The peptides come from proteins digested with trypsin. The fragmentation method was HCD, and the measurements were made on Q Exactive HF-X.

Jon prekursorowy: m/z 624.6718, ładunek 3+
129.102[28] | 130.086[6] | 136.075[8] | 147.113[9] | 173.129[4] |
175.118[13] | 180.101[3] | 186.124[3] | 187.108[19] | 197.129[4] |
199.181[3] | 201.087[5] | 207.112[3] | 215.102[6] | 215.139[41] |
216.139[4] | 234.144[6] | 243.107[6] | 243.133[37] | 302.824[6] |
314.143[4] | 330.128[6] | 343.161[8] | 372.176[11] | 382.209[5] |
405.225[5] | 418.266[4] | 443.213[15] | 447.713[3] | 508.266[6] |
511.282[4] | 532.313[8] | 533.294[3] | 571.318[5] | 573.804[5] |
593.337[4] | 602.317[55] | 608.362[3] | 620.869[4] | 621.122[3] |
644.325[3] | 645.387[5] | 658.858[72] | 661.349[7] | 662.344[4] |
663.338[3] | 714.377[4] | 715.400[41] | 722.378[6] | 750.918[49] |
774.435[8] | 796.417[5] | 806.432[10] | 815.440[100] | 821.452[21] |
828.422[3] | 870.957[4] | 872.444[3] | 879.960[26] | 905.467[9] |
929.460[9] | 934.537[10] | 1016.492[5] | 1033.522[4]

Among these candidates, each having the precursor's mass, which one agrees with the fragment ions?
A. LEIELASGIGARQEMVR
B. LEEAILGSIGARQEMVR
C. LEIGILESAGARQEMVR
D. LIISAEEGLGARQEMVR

B (LEEAILGSIGARQEMVR). Series b and y, matched ions: 6 for A, 12 for B, 5 for C and 3 for D.

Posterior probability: 98%
Peak identities:
815.440	y15^2+
658.858	y12^2+
602.317	y11^2+
750.918	y14^2+
715.400	y13^2+
215.139	a2
243.133	b2
879.960	y16^2+
443.213	b4
175.118	y1
372.176	b3
806.432	y15-18^2+
929.460	y8-17
330.128	internal-EEA
405.225	y3
201.087	internal-EA
573.804	y10^2+
870.957	y16-18^2+
216.139	a2 M+1
872.444	y7-17